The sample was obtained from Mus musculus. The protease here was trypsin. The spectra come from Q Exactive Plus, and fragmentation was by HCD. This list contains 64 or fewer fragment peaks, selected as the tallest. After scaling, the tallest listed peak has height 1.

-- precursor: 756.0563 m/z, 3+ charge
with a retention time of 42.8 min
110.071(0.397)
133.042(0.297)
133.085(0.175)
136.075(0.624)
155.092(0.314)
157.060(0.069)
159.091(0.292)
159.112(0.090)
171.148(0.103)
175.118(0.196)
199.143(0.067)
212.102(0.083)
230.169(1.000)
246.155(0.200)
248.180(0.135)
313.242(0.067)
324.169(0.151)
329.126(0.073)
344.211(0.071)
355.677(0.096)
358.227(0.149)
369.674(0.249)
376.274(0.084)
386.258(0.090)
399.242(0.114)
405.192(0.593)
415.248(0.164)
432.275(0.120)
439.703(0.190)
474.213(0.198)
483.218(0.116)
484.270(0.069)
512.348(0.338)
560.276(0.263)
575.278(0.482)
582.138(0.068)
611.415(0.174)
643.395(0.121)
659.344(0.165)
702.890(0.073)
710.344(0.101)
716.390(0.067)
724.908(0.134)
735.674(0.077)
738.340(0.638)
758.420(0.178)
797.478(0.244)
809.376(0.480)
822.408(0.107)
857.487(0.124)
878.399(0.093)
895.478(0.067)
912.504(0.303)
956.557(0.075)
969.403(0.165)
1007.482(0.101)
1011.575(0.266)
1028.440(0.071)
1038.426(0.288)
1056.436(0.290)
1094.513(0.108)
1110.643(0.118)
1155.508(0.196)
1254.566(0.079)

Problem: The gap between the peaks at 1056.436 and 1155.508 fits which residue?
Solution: The observed gap, 99.072, agrees with the residue mass of valine (V), 99.068.

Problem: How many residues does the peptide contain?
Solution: Length: 16 residues.

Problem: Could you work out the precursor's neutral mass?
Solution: Result 2265.147 Da; calc: (m/z − 1.00728) × 3.

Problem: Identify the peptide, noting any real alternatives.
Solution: (tmt)-QGC(cam)YAC(cam)SVVVDGEVK(tmt)H (very likely)

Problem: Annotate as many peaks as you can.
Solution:
imm(H) 110.071
imm(C(cam)) 133.042
imm(Y) 136.075
cleaved tag 230.169
b1 358.227
b2 415.248
b3 575.278
internal GEVK(tmt) 643.395
a4 710.344
b4 738.340
b5 809.376
y6-H2O 895.478
b6 969.403
a7 1028.440
b7-H2O 1038.426
b7 1056.436
b8 1155.508
b9 1254.566

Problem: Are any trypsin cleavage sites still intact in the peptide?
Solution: After K15; 1 in total.

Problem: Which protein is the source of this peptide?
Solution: Phosphatidylinositol 3-kinase regulatory subunit alpha (Pik3r1, P26450), residues 654 to 669.